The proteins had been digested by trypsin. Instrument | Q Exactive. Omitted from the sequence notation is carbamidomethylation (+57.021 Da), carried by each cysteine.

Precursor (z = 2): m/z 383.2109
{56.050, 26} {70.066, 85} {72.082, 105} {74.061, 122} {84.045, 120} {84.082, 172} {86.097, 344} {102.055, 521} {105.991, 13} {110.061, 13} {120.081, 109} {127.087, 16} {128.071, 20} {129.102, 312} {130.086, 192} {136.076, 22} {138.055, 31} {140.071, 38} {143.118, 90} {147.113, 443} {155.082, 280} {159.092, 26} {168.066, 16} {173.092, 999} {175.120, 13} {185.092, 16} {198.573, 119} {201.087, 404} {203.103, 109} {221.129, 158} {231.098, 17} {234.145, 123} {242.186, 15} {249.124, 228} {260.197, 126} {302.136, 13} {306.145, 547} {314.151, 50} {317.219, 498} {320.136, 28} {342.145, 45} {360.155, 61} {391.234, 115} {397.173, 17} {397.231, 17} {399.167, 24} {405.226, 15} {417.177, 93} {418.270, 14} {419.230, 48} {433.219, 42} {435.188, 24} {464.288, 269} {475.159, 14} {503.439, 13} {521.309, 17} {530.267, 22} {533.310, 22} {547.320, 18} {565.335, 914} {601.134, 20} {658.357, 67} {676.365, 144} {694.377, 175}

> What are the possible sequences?
AETFGIK (confidence 0.99)

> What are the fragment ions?
147.113 → y1+ +K
260.197 → y2+ +I
317.219 → y3+ +G
464.288 → y4+ +F
565.335 → y5+ +T
694.377 → y6+ +E
201.087 → b2+ +AE
302.136 → b3+ +T
129.102 → y1-H2O+
130.086 → y1-NH3+
242.186 → y2-H2O+
547.320 → y5-H2O+
676.365 → y6-H2O+
173.092 → a2+
203.103 → internal ET-CO
221.129 → internal TF-CO
231.098 → internal ET
249.124 → internal TF
306.145 → internal TFG
419.230 → internal TFGI
435.188 → internal ETFG
74.061 → immonium T
84.045 → immonium E-H2O
84.082 → immonium K-NH3
86.097 → immonium L/I
102.055 → immonium E
120.081 → immonium F

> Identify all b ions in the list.
b2 and b3.

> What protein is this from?
BMP family ABC transporter substrate-binding protein (tpn, A0A0B7GZX0, Treponema phagedenis), residues 293 to 299.

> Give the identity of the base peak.
The peak at m/z 173.092 belongs to a2+, i.e. the first 2 residues (AE), charge 1+, minus CO.